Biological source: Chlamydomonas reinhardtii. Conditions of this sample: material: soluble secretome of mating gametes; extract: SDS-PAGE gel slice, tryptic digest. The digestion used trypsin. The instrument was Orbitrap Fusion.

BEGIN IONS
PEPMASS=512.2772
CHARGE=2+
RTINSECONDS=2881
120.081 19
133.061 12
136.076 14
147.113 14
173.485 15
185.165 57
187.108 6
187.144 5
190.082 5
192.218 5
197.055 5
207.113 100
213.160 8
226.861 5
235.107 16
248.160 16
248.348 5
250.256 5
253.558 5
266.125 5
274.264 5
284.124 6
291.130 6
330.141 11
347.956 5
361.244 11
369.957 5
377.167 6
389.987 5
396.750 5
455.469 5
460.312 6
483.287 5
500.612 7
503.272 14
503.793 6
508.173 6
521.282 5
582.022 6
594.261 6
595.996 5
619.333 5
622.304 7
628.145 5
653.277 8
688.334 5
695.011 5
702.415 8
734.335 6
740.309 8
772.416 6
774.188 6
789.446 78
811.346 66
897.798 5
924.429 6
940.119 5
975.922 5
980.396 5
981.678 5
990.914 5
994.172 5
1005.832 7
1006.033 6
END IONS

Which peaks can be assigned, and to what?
{"147.113": "y1", "248.160": "y2", "361.244": "y3", "460.312": "y4", "702.415": "y6", "789.446": "y7", "235.107": "b2", "772.416": "y7-NH3", "207.113": "a2", "503.272": "precursor-H2O++", "330.141": "int(SNQ)", "120.081": "imm. F"}

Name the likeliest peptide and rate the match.
SFSNQVLTK (99%)